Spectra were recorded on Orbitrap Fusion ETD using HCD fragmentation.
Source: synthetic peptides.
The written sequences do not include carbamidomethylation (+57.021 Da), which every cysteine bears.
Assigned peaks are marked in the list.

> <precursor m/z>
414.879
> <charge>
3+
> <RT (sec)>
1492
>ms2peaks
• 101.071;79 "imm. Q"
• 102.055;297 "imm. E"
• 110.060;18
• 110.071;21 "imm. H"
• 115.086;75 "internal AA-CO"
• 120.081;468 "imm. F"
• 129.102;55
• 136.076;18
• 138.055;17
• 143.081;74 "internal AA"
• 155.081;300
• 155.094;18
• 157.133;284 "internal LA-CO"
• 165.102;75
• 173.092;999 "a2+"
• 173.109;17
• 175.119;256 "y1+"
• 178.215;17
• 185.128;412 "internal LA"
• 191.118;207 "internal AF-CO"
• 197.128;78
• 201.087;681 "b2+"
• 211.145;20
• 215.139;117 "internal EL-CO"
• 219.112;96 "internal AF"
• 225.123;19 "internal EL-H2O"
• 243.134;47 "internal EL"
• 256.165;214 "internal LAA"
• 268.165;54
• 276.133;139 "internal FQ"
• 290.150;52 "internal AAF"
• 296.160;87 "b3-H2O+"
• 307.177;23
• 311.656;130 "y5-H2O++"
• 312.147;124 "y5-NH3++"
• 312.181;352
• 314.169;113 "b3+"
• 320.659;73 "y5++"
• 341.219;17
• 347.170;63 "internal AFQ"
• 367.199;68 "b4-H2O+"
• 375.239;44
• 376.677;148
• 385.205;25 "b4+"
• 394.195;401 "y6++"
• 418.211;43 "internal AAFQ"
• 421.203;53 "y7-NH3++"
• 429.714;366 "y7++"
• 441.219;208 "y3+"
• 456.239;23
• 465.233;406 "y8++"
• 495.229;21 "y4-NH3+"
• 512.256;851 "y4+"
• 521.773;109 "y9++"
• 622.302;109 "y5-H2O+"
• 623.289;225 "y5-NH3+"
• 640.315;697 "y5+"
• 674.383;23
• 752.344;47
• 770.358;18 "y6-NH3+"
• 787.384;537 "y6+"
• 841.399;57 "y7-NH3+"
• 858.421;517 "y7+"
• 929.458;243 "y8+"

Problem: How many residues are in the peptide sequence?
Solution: Length: 11 residues.

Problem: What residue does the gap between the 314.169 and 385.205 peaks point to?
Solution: The residue mass of alanine (A) is 71.037, which matches the gap of 71.036.

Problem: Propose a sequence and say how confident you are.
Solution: AELAAFQAEHR
How sure: 0.99

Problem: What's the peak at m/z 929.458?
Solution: The peak at m/z 929.458 comes from y8+, that is, the last 8 residues (AAFQAEHR), charge 1+.

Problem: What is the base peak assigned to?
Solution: m/z 173.092 corresponds to a2+, i.e. the first 2 residues (AE), charge 1+, minus CO.